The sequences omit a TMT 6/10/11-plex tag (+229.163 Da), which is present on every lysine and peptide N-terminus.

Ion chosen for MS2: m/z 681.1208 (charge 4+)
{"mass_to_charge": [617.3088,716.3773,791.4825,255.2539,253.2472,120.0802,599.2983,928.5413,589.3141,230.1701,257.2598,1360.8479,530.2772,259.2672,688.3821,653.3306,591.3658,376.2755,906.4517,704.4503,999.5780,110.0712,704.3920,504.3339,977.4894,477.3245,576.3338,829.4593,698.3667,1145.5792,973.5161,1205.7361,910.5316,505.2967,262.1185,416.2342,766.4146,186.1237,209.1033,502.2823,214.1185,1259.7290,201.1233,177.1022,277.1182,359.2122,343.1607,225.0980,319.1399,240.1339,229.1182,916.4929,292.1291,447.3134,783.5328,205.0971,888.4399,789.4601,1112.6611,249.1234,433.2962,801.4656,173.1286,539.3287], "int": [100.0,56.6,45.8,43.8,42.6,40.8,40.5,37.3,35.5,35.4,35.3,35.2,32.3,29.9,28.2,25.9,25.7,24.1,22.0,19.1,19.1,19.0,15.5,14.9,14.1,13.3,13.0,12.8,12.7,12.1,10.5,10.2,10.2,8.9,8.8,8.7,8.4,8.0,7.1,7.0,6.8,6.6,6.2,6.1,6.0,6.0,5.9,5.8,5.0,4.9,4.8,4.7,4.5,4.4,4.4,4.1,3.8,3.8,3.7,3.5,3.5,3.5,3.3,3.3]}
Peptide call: EGNSVLSGFNVEFLAHSLNTK - 99%
Modifications: only the fixed ones
Formula: C116[13C]8H195N29[15N]2O37
Theoretical neutral mass: 2720.4539 Da
Precursor mass error: +0.1 ppm
Matched intensity: 67%
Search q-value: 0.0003
Neutral mass: 2720.454 Da
Stretches of unproven order: F9-E12
Ions assigned:
110.0712,imm. H
120.0802,imm. F
173.1286,internal LS-CO
177.1022,internal GF-CO
186.1237,internal NV-CO
201.1233,internal LS
205.0971,internal GF
209.1033,internal AH
214.1185,internal NV
225.0980,internal HS
229.1182,internal VE
230.1701,whole tag
249.1234,internal EF-CO
262.1185,internal FN
277.1182,internal EF
292.1291,internal SGF
319.1399,internal GFN
343.1607,internal NVE
359.2122,b1
376.2755,y1
416.2342,b2
477.3245,y2
502.2823,a3
530.2772,b3
589.3141,a4
591.3658,y3
599.2983,b4-H2O
617.3088,b4
688.3821,a5
698.3667,b5-H2O
704.4503,y4
716.3773,b5
791.4825,y5
801.4656,a6
829.4593,b6
910.5316,y6-H2O
916.4929,b7
928.5413,y6
973.5161,b8
999.5780,y7
1112.6611,y8
1259.7290,y9

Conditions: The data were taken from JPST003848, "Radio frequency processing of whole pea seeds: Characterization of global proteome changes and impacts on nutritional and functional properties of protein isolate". Taxonomy: Lathyrus oleraceus subsp. oleraceus. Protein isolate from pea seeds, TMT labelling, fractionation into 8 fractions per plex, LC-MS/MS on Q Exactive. Recorded for this sample: material: seed protein isolate. Digested with trypsin. Instrument: Q Exactive.